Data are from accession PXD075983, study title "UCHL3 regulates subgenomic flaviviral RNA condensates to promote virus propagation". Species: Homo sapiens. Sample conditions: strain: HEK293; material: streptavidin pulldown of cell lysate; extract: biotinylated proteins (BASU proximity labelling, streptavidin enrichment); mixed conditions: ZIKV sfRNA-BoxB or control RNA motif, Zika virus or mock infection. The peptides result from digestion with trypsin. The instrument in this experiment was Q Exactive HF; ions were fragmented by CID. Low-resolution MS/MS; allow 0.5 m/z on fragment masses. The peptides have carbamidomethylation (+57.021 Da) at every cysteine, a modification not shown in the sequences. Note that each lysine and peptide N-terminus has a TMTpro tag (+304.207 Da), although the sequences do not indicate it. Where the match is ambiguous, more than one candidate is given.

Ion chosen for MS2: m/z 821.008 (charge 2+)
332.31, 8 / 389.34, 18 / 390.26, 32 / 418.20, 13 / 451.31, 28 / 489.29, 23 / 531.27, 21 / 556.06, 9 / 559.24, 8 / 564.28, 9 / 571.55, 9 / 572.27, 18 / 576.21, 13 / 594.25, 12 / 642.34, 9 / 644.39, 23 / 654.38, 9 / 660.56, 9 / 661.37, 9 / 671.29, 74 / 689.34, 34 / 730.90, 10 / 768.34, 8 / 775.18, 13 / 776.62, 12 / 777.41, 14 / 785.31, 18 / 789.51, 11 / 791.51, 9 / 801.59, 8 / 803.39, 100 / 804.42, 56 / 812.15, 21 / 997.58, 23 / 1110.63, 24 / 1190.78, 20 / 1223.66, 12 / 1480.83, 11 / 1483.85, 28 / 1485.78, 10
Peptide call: LLLCCLLK
P(correct): 99%
Other possibilities: none
Molecular formula: C62[13C]14H135N13[15N]4O17S2 | Theoretical neutral mass: 1640.0014 Da | Order taken from the database: C4-L6
Peak annotations: 451.31 -> y1, 564.28 -> y2, 997.58 -> y5, 1110.63 -> y6, 556.06 -> y6(2+), 1223.66 -> y7, 418.20 -> b1, 531.27 -> b2, 644.39 -> b3, 1190.78 -> b7, 390.26 -> a1, 812.15 -> p-H2O(2+)